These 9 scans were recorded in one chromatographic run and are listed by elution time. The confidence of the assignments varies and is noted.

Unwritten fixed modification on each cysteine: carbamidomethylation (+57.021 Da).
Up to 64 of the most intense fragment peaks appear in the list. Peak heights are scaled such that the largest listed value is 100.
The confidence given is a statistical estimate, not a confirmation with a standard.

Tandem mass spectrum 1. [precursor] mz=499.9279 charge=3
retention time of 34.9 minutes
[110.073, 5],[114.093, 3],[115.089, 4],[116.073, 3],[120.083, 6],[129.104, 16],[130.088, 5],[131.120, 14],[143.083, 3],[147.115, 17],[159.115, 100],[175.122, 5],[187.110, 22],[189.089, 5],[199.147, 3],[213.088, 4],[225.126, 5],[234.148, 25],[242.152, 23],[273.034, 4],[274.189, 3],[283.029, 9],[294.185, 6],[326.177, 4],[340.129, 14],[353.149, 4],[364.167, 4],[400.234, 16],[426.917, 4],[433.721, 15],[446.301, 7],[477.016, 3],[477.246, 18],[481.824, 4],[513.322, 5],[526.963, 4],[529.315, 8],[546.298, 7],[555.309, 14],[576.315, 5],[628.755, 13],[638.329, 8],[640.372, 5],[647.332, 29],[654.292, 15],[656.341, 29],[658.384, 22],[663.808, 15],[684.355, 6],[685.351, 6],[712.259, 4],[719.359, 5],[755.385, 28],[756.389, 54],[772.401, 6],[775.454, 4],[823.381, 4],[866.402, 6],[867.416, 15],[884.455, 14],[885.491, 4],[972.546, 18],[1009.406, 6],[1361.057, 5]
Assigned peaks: 159.115 a2; 647.332 y12-18(2+); 656.341 y12(2+); 234.148 y2; 187.110 b2; 658.384 y6; 972.546 y9; 147.115 y1; 129.104 y1-18; 340.129 internal-SN[Deamidated]H; 555.309 y10(2+); 446.301 y4; 546.298 y10-18(2+); 130.088 y1-17; 640.372 y6-18; 110.073 immonium H; 326.177 internal-LPD; 213.088 internal-PD
Top hit: SVSN[Deamidated]HSNLPDIVSK
Posterior probability: 99%
Other possibilities: none close
Observed mass: 1496.762 Da
Stretches of unproven order: S1-V2, S3-N4, S6-L8, P9-D10, I11-V12

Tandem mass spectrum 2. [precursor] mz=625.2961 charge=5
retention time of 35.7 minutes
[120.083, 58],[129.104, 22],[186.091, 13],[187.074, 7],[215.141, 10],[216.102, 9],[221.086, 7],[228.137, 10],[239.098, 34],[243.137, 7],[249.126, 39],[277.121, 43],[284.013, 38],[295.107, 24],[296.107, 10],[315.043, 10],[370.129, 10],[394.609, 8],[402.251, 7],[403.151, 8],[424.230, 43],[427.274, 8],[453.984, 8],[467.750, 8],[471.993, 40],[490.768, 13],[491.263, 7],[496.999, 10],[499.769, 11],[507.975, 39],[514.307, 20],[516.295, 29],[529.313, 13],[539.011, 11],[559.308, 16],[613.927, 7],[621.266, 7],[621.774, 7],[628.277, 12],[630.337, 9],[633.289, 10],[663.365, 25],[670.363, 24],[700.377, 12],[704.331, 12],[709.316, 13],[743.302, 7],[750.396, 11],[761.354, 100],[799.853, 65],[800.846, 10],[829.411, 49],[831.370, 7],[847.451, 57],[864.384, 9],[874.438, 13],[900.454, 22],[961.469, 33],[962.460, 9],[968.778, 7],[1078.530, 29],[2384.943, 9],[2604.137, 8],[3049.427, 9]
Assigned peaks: 120.083 immonium F; 847.451 y7; 829.411 b8; 424.230 y7(2+); 516.295 y4; 1078.530 y10; 663.365 y5; 900.454 b9; 514.307 b5; 709.316 b14(2+); 700.377 b7; 750.396 y6; 467.750 y8(2+); 403.151 internal-SGEE; 427.274 b4; 402.251 y3
Top hit: KGQISGEEASDEGEVQGQSQGSSPSFNNLR
Posterior probability: 90%
Other possibilities: none close
Observed mass: 3121.444 Da
Stretches of unproven order: K1-I4, G6-E7, S10-E14, V15-Q20, G21-S22, N28-R30

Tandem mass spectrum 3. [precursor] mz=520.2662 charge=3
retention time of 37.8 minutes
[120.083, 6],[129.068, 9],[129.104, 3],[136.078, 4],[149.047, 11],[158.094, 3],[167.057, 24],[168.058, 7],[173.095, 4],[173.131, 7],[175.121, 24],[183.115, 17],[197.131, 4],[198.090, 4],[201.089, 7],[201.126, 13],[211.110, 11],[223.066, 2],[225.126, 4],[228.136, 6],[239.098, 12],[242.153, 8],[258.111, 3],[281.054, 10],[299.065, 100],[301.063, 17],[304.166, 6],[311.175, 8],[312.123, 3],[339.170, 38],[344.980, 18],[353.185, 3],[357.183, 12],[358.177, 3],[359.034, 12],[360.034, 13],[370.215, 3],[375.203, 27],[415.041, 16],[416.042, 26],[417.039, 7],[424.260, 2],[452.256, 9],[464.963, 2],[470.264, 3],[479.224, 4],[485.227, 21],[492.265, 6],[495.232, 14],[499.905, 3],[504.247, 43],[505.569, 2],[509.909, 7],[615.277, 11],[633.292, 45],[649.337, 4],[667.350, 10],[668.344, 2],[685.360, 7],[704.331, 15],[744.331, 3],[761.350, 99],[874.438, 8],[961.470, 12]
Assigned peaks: 761.350 y7; 633.292 y5; 504.247 y4; 339.170 b3-18; 375.203 y3; 175.121 y1; 183.115 internal-SL-18; 704.331 y6; 201.126 internal-SL; 357.183 b3; 961.470 y9; 615.277 y5-18; 211.110 b2-17; 667.350 b6-18; 129.068 internal-GA; 452.256 b4-18; 874.438 y8; 242.153 internal-LQ; 173.131 internal-SL-28; 201.089 internal-AE; 685.360 b6; 228.136 b2; 304.166 y2; 173.095 internal-AE-28; 470.264 b4; 358.177 y3-17; 258.111 internal-GAE; 744.331 y7-17; 158.094 y1-17
Top hit: QVQ[Deamidated]LQSLGAEEAER
Posterior probability: 80%
Other possibilities: Q[Deamidated]VQLQSLGAEEAER, probability 15%
Same sequence; the site is what is uncertain.
Observed mass: 1557.777 Da

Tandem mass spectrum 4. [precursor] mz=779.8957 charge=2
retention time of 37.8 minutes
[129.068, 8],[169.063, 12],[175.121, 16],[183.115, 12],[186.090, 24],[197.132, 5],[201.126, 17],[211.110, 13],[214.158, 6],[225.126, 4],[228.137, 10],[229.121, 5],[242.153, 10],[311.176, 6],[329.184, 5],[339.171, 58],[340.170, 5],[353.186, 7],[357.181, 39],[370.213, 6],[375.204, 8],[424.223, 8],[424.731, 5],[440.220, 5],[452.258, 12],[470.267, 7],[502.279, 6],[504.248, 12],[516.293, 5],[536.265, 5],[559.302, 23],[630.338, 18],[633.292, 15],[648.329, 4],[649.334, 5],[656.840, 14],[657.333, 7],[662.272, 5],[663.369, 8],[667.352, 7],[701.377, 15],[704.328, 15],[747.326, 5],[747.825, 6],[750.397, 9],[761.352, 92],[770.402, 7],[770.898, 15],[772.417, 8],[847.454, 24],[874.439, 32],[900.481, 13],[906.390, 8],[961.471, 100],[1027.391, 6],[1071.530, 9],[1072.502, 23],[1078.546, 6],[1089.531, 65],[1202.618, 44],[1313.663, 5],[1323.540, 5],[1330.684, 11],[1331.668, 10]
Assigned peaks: 961.471 y9; 761.352 y7; 1089.531 y10; 339.171 b3-18; 1202.618 y11; 357.181 b3; 874.439 y8; 1072.502 y10-17; 201.126 a2; 175.121 y1; 704.328 y6; 633.292 y5; 770.898 p-18(2+); 656.840 y12-18(2+); 211.110 b2-18; 452.258 b4-18; 504.248 y4; 1330.684 y12; 228.137 internal-VQ; 242.153 internal-QL; 1071.530 y10-18; 375.204 y3; 129.068 internal-GA; 470.267 b4; 657.333 y12-17(2+); 667.352 b6-18; 370.213 internal-QLQ; 214.158 internal-QL-28; 329.184 a3; 229.121 b2; 536.265 y10-18(2+)
Top hit: Q[Deamidated]VQLQSLGAEEAER
Posterior probability: 98%
Other possibilities: none close
Observed mass: 1557.777 Da
Stretches of unproven order: Q1-V2, A12-E13

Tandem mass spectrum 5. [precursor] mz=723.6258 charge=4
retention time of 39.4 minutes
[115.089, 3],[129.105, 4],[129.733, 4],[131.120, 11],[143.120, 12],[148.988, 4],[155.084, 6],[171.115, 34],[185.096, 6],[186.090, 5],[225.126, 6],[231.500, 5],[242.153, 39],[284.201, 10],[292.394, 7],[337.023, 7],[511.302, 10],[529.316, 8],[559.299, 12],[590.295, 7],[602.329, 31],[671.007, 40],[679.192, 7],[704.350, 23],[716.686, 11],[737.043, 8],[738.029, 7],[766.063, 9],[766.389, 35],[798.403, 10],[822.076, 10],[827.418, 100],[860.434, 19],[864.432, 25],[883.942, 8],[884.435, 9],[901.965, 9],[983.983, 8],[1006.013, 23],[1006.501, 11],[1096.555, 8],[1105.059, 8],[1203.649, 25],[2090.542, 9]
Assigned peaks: 827.418 y23(3+); 671.007 y18(3+); 242.153 internal-LQ; 171.115 b2; 1006.013 y18(2+); 704.350 y12(2+); 860.434 y15(2+); 143.120 a2; 284.201 b3; 766.063 y21(3+); 1096.555 y20-17(2+); 1105.059 y20(2+); 737.043 y20(3+); 983.983 b20-17(2+); 590.295 y10(2+); 155.084 internal-PG; 185.096 internal-PS
Top hit: AVLQPSSPTPGHQALPMPSSFSQRQSR
Posterior probability: 90%
Other possibilities: none close
Observed mass: 2890.474 Da
Stretches of unproven order: A1-V2, P5-S6, P8-T9, P10-H12, Q13-L15, P16-M17, P18-R27

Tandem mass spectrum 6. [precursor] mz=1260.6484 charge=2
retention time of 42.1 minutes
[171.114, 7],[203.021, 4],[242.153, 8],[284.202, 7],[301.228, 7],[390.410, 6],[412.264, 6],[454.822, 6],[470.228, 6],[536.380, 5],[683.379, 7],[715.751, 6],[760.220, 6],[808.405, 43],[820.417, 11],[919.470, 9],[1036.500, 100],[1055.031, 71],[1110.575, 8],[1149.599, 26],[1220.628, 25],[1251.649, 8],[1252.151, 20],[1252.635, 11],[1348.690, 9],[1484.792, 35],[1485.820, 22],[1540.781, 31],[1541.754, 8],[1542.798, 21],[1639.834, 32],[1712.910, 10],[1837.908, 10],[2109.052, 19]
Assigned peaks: 1036.500 y9; 1055.031 y20(2+); 808.405 y7; 1484.792 b15; 1639.834 y15; 1149.599 y10; 1220.628 y11; 1542.798 y14; 1252.151 p-17(2+); 2109.052 y20; 820.417 y15(2+); 1837.908 y17; 1712.910 b17; 919.470 y17(2+); 1348.690 y12; 1251.649 p-18(2+); 242.153 internal-LQ; 683.379 b7; 171.114 b2; 284.202 b3; 412.264 b4
Top hit: AVLQPSSPTPGHQALPMPSSFSQR
Posterior probability: 90%
Other possibilities: none close
Observed mass: 2519.282 Da
Stretches of unproven order: A1-V2, P5-S7, P8-T9, G11-H12, P16-M17, P18-R24

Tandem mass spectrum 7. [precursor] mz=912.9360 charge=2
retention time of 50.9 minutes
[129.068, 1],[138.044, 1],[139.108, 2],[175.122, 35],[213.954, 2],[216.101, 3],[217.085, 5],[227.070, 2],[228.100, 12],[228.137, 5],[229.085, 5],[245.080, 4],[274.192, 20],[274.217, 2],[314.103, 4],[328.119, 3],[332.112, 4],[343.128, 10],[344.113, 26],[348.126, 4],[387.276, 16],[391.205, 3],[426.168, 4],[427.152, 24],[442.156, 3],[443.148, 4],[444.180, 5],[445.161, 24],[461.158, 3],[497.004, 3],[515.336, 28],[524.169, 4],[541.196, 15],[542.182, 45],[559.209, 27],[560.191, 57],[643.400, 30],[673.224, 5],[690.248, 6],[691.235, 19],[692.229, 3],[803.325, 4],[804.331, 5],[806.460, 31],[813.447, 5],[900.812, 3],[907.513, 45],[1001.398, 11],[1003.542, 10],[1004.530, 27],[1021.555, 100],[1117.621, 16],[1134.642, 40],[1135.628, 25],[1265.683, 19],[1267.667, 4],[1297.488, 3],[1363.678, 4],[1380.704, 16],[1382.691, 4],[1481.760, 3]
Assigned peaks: 1021.555 y8; 907.513 y7; 542.182 b5-18; 1134.642 y9; 175.122 y1; 806.460 y6; 643.400 y5; 515.336 y4; 1004.530 y8-17; 274.192 y2; 691.235 b6; 1265.683 y10; 1117.621 y9-17; 1380.704 y11; 387.276 y3; 1001.398 b9-18; 1003.542 y8-18; 804.331 b7; 673.224 b6-18; 228.137 internal-LN; 217.085 internal-DT; 314.103 internal-DTD-18; 332.112 internal-DTD; 1363.678 y11-17; 348.126 internal-TDM; 1481.760 y12; 216.101 internal-NT
Top hit: [Carbamyl]-GQDTDMLNTYQQLVR
Posterior probability: 99%
Other possibilities: none close
Observed mass: 1823.857 Da
Stretches of unproven order: G1-D3

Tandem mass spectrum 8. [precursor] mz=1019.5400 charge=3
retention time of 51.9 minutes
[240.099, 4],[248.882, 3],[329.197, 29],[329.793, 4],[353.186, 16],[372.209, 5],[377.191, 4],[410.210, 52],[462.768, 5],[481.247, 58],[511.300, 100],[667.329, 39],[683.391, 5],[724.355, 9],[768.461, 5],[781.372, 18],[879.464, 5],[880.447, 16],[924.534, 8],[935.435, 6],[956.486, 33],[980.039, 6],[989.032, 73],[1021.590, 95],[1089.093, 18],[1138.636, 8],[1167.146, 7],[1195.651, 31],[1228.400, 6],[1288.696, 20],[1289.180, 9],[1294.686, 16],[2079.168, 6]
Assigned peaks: 511.300 y10(2+); 1021.590 y10; 989.032 y20(2+); 481.247 b5; 410.210 b4; 667.329 b6; 1195.651 y25(2+); 329.197 y3; 1288.696 y26(2+); 781.372 b8; 1089.093 y22(2+); 880.447 b9; 353.186 b3; 1294.686 y13; 724.355 b7; 924.534 y9; 1138.636 y23(2+); 1167.146 y24(2+); 980.039 y20-18(2+); 462.768 y9(2+); 240.099 b2
Top hit: [Gln->pyro-Glu]-QQLGAWGGVSIPTGKGELGSEPPSGLQLPGR
Posterior probability: 90%
Other possibilities: none close
Observed mass: 3055.598 Da
Stretches of unproven order: Q1-Q2, S10-I11, P12-L18, G19-E21, P23-L28, P29-R31

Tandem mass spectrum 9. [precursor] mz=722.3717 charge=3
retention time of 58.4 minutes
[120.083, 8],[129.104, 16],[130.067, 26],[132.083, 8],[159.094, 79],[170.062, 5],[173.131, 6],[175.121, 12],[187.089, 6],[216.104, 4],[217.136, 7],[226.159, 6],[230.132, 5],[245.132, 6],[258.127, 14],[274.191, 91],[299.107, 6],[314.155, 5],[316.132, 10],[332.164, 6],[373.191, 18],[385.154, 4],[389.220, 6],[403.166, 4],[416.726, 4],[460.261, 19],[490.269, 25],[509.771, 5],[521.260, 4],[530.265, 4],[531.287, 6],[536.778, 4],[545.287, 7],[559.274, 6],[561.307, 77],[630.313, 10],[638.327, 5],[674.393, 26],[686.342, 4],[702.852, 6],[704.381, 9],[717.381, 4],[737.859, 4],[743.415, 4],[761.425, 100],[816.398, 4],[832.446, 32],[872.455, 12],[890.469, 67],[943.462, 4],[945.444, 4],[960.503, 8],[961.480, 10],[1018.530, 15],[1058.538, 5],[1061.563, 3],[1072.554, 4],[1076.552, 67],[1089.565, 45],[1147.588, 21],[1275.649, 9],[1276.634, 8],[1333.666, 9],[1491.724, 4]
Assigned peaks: 761.425 y7; 274.191 y2; 159.094 immonium W; 561.307 y5; 890.469 y8; 1076.552 y9; 1089.565 b9; 832.446 b7; 674.393 y6; 490.269 y4; 1147.588 y10; 460.261 b4; 373.191 internal-PFQ; 1018.530 b8; 258.127 internal-WA; 872.455 y8-18; 175.121 y1; 630.313 internal-PFQWA; 316.132 internal-WE; 961.480 y16-18(2+); 1333.666 y11; 1275.649 b10; 704.381 b6; 120.083 immonium F; 545.287 b9(2+); 217.136 internal-FP-28; 389.220 y3; 332.164 internal-PSF; 245.132 internal-FP; 559.274 internal-PFQW; 702.852 b11(2+); 226.159 b2; 230.132 internal-WA-28; 1058.538 y9-18; 509.771 b8(2+); 638.327 b10(2+); 314.155 internal-PSF-18; 816.398 internal-PFQWAW; 530.265 y9-17(2+); 403.166 internal-WES; 743.415 y7-18; 1491.724 b12; 385.154 internal-WES-18; 416.726 b7(2+); 737.859 b12-17(2+); 536.778 b9-17(2+)
Top hit: KPSFPFQWAWESIATDVR
Posterior probability: 99%
Other possibilities: none close
Observed mass: 2164.093 Da
Stretches of unproven order: K1-P2, S3-F4, P5-F6

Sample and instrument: The specimen is from Homo sapiens. Enzyme: trypsin. Frag. method: HCD.